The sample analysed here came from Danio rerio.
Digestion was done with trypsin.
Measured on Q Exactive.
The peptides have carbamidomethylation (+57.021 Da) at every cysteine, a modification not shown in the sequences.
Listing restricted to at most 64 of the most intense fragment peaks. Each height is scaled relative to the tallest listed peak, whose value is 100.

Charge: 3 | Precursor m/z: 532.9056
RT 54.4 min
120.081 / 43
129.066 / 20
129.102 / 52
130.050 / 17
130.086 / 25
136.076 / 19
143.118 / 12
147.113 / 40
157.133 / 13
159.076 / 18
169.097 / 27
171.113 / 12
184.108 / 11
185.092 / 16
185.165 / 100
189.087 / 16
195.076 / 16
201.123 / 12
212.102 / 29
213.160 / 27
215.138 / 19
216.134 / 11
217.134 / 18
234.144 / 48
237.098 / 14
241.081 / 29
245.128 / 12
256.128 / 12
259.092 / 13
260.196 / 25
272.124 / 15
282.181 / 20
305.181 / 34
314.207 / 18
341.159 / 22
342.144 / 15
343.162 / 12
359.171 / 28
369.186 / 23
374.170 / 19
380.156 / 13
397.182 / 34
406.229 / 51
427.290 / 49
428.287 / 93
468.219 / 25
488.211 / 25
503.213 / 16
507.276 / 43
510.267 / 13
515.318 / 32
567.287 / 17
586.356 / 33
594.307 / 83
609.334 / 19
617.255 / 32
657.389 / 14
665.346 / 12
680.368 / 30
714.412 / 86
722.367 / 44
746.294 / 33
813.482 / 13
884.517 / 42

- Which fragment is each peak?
  147.113 = y1+ +K | 234.144 = y2+ +S | 305.181 = y3+ +A | 406.229 = y4+ +T | 507.276 = y5+ +T | 594.307 = y6+ +S | 665.346 = y7+ +A | 722.367 = y8+ +G | 212.102 = b2+ +NP | 359.171 = b3+ +F | 488.211 = b4+ +E | 617.255 = b5+ +E | 746.294 = b6+ +E | 129.102 = y1-H2O+ | 130.086 = y1-NH3+ | 216.134 = y2-H2O+ | 195.076 = b2-NH3+ | 341.159 = b3-H2O+ | 342.144 = b3-NH3+ | 184.108 = a2+ | 374.170 = int(PFE) | 503.213 = int(PFEE) | 120.081 = Imm-F

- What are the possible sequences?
  NPFEEEEGASTTASK (almost certain)

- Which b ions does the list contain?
  b2, b3, b4, b5 and b6.